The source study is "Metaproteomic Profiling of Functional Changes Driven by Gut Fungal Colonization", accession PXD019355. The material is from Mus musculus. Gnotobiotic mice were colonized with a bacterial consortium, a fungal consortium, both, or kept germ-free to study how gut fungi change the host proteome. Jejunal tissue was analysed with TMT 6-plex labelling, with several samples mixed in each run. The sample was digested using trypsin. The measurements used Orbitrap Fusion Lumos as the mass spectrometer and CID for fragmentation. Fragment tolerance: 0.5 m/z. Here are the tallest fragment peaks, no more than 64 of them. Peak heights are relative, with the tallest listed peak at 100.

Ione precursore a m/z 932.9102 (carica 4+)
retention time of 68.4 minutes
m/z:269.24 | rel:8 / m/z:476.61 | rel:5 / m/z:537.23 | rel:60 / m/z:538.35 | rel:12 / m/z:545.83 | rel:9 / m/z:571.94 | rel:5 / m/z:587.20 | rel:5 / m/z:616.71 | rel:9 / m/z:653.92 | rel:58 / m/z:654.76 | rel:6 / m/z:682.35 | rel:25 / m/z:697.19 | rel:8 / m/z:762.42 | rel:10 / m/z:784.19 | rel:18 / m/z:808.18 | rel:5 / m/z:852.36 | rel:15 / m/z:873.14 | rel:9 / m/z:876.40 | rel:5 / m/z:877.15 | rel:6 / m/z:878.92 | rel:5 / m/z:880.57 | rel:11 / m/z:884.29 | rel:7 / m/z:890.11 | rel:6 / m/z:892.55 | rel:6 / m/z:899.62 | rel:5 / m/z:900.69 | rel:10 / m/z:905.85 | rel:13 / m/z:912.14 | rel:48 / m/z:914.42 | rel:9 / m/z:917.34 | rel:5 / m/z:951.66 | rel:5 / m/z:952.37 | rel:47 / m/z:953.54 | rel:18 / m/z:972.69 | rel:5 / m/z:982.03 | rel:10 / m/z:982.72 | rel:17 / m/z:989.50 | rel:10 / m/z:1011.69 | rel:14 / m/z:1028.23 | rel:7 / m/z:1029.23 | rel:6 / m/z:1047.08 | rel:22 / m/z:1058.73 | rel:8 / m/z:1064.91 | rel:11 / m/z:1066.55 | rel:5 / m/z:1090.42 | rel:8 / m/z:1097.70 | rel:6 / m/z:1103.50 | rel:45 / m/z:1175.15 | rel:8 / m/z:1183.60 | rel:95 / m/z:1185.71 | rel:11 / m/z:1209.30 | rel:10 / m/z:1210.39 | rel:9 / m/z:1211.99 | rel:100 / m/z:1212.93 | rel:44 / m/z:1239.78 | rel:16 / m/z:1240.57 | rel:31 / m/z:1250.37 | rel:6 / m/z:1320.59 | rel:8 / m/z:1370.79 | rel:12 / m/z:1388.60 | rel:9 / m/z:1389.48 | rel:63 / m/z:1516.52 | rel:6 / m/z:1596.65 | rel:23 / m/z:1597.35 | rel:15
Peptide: [+229.1629]-TQAGC[+57.0215]EITC[+57.0215]PDNSHYELC[+57.0215]GPPC[+57.0215]PASC[+57.0215]PPPAR (confidence 0.99)
Mods: a TMT 6/10/11-plex tag on the N-terminus, carbamidomethylation on C5, carbamidomethylation on C9, carbamidomethylation on C18, carbamidomethylation on C22 and carbamidomethylation on C26 | Elemental formula: C151[13C]4H239N44[15N]O52S5 | Monoisotopic mass: 3727.6149 Da | Precursor mass error: -0.9 ppm | Protein's organism: Mus musculus | Precursor neutral mass: 3727.612 Da | Order taken from the database: T1-G4, C5-E6, P10-H14, P21-C22, P23-A24, P27-R31
What each peak is: 537.23 (y5) | 269.24 (y5^2+) | 697.19 (y6) | 784.19 (y7) | 952.37 (y9) | 476.61 (y9^2+) | 1209.30 (y11) | 653.92 (y12^2+) | 682.35 (y13^2+) | 762.42 (y14^2+) | 1239.78 (y22^2+) | 880.57 (y23^3+) | 1370.79 (y24^2+) | 914.42 (y24^3+) | 587.20 (b4) | 876.40 (b6) | 989.50 (b7) | 1090.42 (b8) | 545.83 (b8^2+) | 1250.37 (b9) | 900.69 (b14^2+) | 982.72 (b15^2+) | 1047.08 (b16^2+) | 1103.50 (b17^2+) | 1183.60 (b18^2+) | 1211.99 (b19^2+) | 1389.48 (b22^2+) | 1516.52 (b25^2+) | 1596.65 (b26^2+) | 538.35 (y5 M+1) | 953.54 (y9 M+1) | 1210.39 (y11 M+1)